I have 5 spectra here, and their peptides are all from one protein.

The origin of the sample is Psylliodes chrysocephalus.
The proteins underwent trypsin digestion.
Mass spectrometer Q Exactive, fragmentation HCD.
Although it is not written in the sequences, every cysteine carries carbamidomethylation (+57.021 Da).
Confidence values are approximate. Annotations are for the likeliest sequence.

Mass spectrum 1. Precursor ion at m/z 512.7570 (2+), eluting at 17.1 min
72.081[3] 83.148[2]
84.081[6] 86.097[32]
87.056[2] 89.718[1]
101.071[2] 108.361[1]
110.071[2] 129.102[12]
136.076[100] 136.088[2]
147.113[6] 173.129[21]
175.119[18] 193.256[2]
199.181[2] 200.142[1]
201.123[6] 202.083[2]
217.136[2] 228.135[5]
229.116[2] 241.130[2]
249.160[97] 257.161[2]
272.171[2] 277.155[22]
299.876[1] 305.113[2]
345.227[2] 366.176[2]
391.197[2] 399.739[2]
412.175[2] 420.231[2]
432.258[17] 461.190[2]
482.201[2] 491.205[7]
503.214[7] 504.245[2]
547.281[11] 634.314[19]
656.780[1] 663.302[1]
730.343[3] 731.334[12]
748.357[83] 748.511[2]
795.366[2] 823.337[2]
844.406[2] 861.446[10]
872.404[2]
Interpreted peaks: 175.12 [y1], 345.23 [y3], 432.26 [y4], 547.28 [y5], 634.31 [y6], 748.36 [y7], 861.45 [y8], 277.16 [b2], 391.20 [b3], 257.16 [y2-NH3], 730.34 [y7-H2O], 731.33 [y7-NH3], 366.18 [y7-NH3 2+], 844.41 [y8-NH3], 249.16 [a2], 504.25 [precursor-NH3 2+], 202.08 [internal NS], 228.14 [internal LN], 72.08 [imm(V)], 86.10 [imm(L/I)], 87.06 [imm(N)], 136.08 [imm(Y)]
Proposed peptides:
1. YLNSDSAVR: 99%

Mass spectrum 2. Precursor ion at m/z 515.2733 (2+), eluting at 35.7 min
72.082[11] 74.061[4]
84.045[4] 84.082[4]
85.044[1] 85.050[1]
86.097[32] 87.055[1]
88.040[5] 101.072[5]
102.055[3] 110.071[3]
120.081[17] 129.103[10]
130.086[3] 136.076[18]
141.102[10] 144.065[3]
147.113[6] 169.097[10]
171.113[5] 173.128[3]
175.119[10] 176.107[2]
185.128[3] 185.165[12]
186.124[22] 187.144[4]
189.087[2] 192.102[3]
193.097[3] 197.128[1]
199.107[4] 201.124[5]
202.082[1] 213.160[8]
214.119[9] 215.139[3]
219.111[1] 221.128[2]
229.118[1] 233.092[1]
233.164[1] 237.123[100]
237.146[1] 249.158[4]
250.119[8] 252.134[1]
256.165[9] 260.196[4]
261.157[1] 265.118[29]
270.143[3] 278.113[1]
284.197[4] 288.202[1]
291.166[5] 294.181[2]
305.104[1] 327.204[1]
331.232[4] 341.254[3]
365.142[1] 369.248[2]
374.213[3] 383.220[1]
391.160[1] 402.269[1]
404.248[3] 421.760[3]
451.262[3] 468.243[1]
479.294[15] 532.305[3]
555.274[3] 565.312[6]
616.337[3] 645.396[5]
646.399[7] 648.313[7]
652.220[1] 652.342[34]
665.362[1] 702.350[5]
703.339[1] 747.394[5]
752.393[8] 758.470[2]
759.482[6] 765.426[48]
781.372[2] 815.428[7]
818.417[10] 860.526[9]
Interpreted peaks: 175.12 [y1], 288.20 [y2], 451.26 [y3], 565.31 [y4], 652.34 [y5], 765.43 [y6], 383.22 [y6 2+], 265.12 [b2], 374.21 [y6-H2O 2+], 74.06 [a1], 237.12 [a2], 173.13 [internal LS-CO], 201.12 [internal LS], 202.08 [internal SN], 250.12 [internal NY-CO], 278.11 [internal NY], 86.10 [imm(L/I)], 87.06 [imm(N)], 136.08 [imm(Y)]
Proposed peptides:
1. TYLSNYLR: 99%
Looks chimeric with: APTLLQIGSK (2+), giving 147.11 [y1], 169.10 [b2], 270.14 [b3], 291.17 [y3], 404.25 [y4], 645.40 [y6]

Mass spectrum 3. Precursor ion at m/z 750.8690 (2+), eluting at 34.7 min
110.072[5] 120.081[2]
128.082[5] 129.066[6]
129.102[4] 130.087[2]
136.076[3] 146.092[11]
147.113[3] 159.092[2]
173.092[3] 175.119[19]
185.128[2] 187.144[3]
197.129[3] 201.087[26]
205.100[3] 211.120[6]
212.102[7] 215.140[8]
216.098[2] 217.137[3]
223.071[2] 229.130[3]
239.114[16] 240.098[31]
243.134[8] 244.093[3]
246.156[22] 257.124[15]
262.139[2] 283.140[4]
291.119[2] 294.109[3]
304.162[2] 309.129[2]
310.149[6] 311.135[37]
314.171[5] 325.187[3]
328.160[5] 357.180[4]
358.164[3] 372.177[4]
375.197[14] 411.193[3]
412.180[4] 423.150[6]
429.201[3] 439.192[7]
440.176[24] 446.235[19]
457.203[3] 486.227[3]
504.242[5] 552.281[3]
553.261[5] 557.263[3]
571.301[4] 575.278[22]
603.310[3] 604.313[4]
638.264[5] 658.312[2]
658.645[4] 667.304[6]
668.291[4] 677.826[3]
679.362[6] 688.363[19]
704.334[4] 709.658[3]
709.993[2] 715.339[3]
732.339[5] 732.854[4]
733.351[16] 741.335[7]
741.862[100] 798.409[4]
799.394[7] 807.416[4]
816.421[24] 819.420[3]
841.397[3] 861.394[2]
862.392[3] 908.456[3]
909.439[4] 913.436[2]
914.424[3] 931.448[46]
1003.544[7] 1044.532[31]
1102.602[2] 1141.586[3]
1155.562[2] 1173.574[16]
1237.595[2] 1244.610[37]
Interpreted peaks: 175.12 [y1], 246.16 [y2], 375.20 [y3], 446.24 [y4], 575.28 [y5], 688.36 [y6], 816.42 [y7], 931.45 [y8], 1044.53 [y9], 1173.57 [y10], 1244.61 [y11], 257.12 [b2], 328.16 [b3], 457.20 [b4], 557.26 [y5-H2O], 798.41 [y7-H2O], 799.39 [y7-NH3], 913.44 [y8-H2O], 914.42 [y8-NH3], 1155.56 [y10-H2O], 239.11 [b2-H2O], 240.10 [b2-NH3], 310.15 [b3-H2O], 311.14 [b3-NH3], 439.19 [b4-H2O], 440.18 [b4-NH3], 552.28 [b5-H2O], 553.26 [b5-NH3], 667.30 [b6-H2O], 668.29 [b6-NH3], 909.44 [b8-NH3], 229.13 [a2], 741.86 [precursor-H2O 2+], 173.09 [internal AE-CO], 201.09 [internal AE], 215.14 [internal EL-CO], 216.10 [internal DQ-CO], 243.13 [internal EL], 244.09 [internal DQ], 314.17 [internal AEL]
Proposed peptides:
1. QQAELDQLEAEAR: 99%

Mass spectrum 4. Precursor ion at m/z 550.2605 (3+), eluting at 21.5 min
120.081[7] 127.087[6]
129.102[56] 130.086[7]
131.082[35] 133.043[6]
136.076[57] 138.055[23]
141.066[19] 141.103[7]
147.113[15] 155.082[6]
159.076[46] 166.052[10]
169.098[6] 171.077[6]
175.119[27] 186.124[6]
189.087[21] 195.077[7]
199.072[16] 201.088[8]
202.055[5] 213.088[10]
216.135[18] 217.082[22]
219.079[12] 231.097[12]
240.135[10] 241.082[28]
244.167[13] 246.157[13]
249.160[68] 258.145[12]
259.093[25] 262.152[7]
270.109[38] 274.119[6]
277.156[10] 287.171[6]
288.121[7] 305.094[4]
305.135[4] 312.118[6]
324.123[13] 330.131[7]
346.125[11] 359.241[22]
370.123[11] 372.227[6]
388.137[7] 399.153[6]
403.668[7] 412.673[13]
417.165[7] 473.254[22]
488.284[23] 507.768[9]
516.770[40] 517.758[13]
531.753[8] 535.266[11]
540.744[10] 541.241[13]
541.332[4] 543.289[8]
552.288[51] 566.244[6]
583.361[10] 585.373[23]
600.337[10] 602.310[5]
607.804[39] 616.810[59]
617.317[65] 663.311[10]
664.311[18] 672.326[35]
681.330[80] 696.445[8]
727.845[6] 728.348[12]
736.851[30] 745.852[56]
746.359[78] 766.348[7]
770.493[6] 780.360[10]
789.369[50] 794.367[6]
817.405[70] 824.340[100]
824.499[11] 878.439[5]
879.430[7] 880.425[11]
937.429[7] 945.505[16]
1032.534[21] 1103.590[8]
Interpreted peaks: 175.12 [y1], 246.16 [y2], 359.24 [y3], 488.28 [y4], 817.41 [y7], 945.51 [y8], 473.25 [y8 2+], 1032.53 [y9], 516.77 [y9 2+], 552.29 [y10 2+], 616.81 [y11 2+], 681.33 [y12 2+], 745.85 [y13 2+], 789.37 [y14 2+], 159.08 [b2], 288.12 [b3], 417.17 [b4], 507.77 [y9-H2O 2+], 607.80 [y11-H2O 2+], 672.33 [y12-H2O 2+], 736.85 [y13-H2O 2+], 780.36 [y14-H2O 2+], 141.07 [b2-H2O], 270.11 [b3-H2O], 399.15 [b4-H2O], 131.08 [a2], 189.09 [internal SE-CO], 199.07 [internal SE-H2O], 201.09 [internal EA], 216.14 [internal SK], 217.08 [internal SE], 231.10 [internal EE-CO], 241.08 [internal EE-H2O], 259.09 [internal EE], 287.17 [internal ASK], 312.12 [internal EEA-H2O], 330.13 [internal EEA], 346.13 [internal SEE], 370.12 [internal EEE-H2O], 388.14 [internal EEE], 617.32 [y11 2+ M+1], 746.36 [y13 2+ M+1]
Proposed peptides:
1. ASEEEASKAEEELAR: 99%
Looks chimeric with: YICECISR (2+), giving 262.15 [y2], 277.16 [b2], 535.27 [y4], 664.31 [y5], 824.34 [y6], 937.43 [y7]

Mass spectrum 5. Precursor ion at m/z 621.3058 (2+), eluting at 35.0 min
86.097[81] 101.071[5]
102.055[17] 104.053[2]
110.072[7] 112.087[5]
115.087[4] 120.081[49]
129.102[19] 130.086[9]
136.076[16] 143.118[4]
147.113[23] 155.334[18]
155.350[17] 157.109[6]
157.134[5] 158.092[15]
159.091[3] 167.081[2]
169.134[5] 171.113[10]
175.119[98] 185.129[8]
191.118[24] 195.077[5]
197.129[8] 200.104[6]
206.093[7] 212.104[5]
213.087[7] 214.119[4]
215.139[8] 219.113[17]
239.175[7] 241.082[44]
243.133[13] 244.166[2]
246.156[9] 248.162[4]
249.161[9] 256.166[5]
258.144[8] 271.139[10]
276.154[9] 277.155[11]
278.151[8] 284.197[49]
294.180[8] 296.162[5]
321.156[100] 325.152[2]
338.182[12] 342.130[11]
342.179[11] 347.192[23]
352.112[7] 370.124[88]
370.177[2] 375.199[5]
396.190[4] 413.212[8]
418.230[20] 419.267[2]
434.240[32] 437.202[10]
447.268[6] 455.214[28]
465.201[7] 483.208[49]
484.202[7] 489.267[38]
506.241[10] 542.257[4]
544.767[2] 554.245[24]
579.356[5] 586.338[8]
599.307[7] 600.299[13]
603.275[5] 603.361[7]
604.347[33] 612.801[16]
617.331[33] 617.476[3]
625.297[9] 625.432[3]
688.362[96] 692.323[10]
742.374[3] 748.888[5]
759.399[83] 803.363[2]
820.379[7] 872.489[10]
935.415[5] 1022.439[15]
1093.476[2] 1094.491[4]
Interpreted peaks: 147.11 [y1], 276.15 [y2], 347.19 [y3], 418.23 [y4], 489.27 [y5], 617.33 [y6], 688.36 [y7], 759.40 [y8], 872.49 [y9], 241.08 [b2], 370.12 [b3], 483.21 [b4], 554.25 [b5], 129.10 [y1-H2O], 130.09 [y1-NH3], 258.14 [y2-H2O], 600.30 [y6-NH3], 742.37 [y8-NH3], 352.11 [b3-H2O], 465.20 [b4-H2O], 213.09 [a2], 342.13 [a3], 455.21 [a4], 157.13 [internal LA-CO], 185.13 [internal LA], 200.10 [internal AQ], 214.12 [internal AAA], 215.14 [internal EL-CO], 243.13 [internal EL], 256.17 [internal LAA], 271.14 [internal AAQ], 342.18 [internal AAQA], 86.10 [imm(L/I)], 101.07 [imm(Q)], 102.06 [imm(E)]
Proposed peptides:
1. (pyro)-QEELAAQAAAEK: 99%

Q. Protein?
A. Uncharacterized protein (PSYICH_LOCUS8518, A0A9P0GG61).

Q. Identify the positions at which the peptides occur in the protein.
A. YLNSDSAVR (100-108), TYLSNYLR (161-168), QEELAAQAAAEK (535-546), ASEEEASKAEEELAR (751-765), QQAELDQLEAEAR (846-858).

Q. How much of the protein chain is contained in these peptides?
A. 57 of its 888 residues (6%).